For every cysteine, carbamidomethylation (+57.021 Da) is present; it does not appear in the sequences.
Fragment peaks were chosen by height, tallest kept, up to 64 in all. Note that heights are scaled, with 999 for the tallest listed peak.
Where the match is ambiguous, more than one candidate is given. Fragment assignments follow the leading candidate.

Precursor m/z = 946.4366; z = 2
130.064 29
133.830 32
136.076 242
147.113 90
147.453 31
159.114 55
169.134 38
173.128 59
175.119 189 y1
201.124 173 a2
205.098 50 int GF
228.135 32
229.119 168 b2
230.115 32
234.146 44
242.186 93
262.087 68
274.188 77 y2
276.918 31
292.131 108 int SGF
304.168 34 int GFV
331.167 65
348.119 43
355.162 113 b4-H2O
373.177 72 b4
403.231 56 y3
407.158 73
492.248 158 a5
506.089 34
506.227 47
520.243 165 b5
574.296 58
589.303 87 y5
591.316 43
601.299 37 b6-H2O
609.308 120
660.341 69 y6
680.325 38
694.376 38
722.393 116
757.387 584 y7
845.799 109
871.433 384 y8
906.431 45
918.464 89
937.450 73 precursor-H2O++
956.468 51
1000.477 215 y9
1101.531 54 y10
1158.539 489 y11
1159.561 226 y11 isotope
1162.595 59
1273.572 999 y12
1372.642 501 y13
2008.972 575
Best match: DLSGFVDGTENPAGEEVR
Confidence: secure, 99%
PTMs: none
Theoretical neutral mass: 1890.8595 Da
Neutral mass: 1890.859 Da
Order taken from the database: D1-L2, S3-G4, G14-E15

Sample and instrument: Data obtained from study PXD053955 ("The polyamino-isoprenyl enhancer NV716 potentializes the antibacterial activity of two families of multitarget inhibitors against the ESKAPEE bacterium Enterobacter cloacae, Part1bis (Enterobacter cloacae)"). Sample organism: Enterobacter cloacae. Experimental condition: strain: ATCC 23355; material: cell lysate; extract: streptavidin enrichment of click-labelled proteins. Proteins were subjected to digestion with trypsin. Data acquired on Q Exactive Plus. These are deconvoluted peaks, so an ion of higher charge, the precursor included, can appear at its 1+ m/z.